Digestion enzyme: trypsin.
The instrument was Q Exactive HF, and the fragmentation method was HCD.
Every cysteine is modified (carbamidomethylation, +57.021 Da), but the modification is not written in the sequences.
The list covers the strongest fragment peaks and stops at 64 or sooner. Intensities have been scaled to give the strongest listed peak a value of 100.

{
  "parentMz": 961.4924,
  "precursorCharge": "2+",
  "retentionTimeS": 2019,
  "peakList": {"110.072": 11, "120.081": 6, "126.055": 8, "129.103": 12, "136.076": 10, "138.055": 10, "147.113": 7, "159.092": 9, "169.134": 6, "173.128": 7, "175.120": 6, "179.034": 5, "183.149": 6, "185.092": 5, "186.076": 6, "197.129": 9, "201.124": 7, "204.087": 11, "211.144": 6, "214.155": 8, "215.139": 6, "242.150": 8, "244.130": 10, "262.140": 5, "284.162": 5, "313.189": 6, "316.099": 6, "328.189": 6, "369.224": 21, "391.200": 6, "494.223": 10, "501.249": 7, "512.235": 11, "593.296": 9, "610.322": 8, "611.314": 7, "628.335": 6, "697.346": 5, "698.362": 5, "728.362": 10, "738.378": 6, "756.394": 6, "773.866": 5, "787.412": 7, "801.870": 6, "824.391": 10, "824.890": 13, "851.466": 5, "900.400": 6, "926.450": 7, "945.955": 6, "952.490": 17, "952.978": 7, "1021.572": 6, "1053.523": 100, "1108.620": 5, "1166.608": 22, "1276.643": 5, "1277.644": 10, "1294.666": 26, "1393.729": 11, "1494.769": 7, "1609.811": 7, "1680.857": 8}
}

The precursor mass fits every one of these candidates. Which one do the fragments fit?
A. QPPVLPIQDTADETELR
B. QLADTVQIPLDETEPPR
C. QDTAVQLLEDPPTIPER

Answer: B
Compare the matched b and y ions: 1 for A, 14 for B and 4 for C.

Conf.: very high
Peak identities: 1053.523 y9, 1294.666 y11, 1166.608 y10, 369.224 y3, 952.490 precursor-H2O^2, 512.235 b5-NH3, 1393.729 y12, 728.362 y6, 1277.644 y11-NH3, 242.150 b2, 214.155 a2, 610.322 b6-H2O, 1680.857 y15, 611.314 b6-NH3, 1609.811 y14, 952.978 precursor-NH3^2, 173.128 int TV-CO, 1494.769 y13, 201.124 int TV, 756.394 b7, 738.378 b7-H2O, 175.120 y1, 313.189 b3, 183.149 int IP-CO, 628.335 b6, 211.144 int IP, 851.466 b8-H2O, 1276.643 y11-H2O